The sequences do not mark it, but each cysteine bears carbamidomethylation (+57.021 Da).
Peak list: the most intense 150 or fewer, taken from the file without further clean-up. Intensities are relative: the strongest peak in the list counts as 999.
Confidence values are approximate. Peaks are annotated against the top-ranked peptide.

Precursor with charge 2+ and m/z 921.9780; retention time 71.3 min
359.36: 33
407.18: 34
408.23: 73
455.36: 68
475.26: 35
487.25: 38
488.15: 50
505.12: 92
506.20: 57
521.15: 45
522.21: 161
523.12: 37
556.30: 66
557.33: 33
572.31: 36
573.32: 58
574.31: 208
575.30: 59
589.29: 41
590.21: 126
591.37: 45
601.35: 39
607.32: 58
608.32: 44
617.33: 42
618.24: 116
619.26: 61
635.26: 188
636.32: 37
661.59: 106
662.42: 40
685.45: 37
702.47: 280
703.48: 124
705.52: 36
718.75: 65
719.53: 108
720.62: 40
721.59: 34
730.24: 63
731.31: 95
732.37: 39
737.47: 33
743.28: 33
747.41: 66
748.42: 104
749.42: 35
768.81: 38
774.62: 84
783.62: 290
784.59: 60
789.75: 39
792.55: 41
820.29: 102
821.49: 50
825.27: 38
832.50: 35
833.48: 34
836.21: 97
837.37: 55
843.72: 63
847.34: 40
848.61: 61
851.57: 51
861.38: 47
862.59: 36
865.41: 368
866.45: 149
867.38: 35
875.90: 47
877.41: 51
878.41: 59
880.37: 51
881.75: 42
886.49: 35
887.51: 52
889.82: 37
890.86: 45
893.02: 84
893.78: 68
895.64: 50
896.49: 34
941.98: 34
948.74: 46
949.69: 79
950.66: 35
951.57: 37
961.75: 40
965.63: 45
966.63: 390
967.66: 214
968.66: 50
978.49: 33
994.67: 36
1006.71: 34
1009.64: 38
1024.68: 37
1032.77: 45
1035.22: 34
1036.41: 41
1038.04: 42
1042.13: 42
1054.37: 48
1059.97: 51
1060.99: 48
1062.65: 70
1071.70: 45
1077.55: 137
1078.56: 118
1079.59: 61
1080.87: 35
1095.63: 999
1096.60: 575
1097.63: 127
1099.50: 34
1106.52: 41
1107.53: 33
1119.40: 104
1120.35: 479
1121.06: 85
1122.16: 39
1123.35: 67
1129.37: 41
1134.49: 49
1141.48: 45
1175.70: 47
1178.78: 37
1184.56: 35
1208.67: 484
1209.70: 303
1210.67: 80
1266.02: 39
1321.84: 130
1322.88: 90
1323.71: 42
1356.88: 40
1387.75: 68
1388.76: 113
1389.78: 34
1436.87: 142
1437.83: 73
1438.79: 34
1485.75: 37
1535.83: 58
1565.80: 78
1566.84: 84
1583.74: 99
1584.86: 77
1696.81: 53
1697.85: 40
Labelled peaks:
y3 359.36
y4 487.25
y5 574.31
y6 702.47
y7 865.41
y8 966.63
y9 1095.63
y10 1208.67
y11 1321.84
y11++ 661.59
y12 1436.87
y13++ 783.62
b3 407.18
b4 522.21
b5 635.26
b6 748.42
b7 877.41
b8 978.49
b9 1141.48
b13 1583.74
b14 1696.81
y6-NH3 685.45
y9-H2O 1077.55
y13-H2O++ 774.62
b4-NH3 505.12
b5-H2O 617.33
b5-NH3 618.24
b6-NH3 731.31
b13-NH3 1566.84
a5 607.32
b4 isotope 523.12
y5 isotope 575.30
b5-NH3 isotope 619.26
b5 isotope 636.32
y6 isotope 703.48
b6-NH3 isotope 732.37
b6 isotope 749.42
y7 isotope 866.45
y8 isotope 967.66
y9 isotope 1096.60
y10 isotope 1209.70
y11 isotope 1322.88
y12 isotope 1437.83
b13 isotope 1584.86
b14 isotope 1697.85
Candidate: NYEDLIETYKSQVLK, 99%
Calculated monoisotopic mass: 1841.9411 Da; Share of listed intensity explained: 54%; Cleavages seen: 13 of 14; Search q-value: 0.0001; Taxon: Gallus gallus; Precursor neutral mass: 1841.941 Da; Order not shown by the fragments: N1-Y2

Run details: organism=Gallus gallus. Enzyme used for proteolysis: trypsin. Instrument of acquisition: LTQ Orbitrap Velos. Low-resolution MS/MS; allow 0.5 m/z on fragment masses.